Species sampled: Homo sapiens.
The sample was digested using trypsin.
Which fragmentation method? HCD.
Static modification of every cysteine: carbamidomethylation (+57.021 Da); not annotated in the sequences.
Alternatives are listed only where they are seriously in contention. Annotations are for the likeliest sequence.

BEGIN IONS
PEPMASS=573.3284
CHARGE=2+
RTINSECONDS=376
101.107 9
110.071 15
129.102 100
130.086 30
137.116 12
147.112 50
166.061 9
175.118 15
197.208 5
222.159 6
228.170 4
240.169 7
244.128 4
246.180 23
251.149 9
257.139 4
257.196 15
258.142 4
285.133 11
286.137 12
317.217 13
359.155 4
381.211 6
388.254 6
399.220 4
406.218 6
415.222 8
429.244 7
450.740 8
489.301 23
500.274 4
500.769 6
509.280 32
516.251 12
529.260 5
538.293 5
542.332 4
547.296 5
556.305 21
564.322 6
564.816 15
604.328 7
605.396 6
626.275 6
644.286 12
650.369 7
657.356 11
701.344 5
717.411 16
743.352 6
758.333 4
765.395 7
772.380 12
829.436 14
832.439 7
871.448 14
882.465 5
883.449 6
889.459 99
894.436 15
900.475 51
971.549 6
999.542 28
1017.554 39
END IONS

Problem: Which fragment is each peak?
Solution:
mz,ion
147.112,y1
246.180,y2
317.217,y3
388.254,y4
489.301,y5
604.328,y6
717.411,y7
832.439,y8
889.459,y9
1017.554,y10
509.280,y10(2+)
257.196,b2
429.244,b4
542.332,b5
657.356,b6
829.436,b8
415.222,b8(2+)
900.475,b9
450.740,b9(2+)
999.542,b10
500.274,b10(2+)
129.102,y1-18
130.086,y1-17
228.170,y2-18
871.448,y9-18
500.769,y10-17(2+)
240.169,b2-17
406.218,b8-18(2+)
882.465,b9-18
883.449,b9-17
101.107,a1
971.549,a10
564.322,parent-18(2+)
564.816,parent-17(2+)
244.128,int. TAA
286.137,int. GDL
359.155,int. DTAA

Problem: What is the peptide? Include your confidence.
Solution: KKGDLDTAAVK (confidence 99%)

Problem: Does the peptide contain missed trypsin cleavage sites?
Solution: 2, after K1 and K2.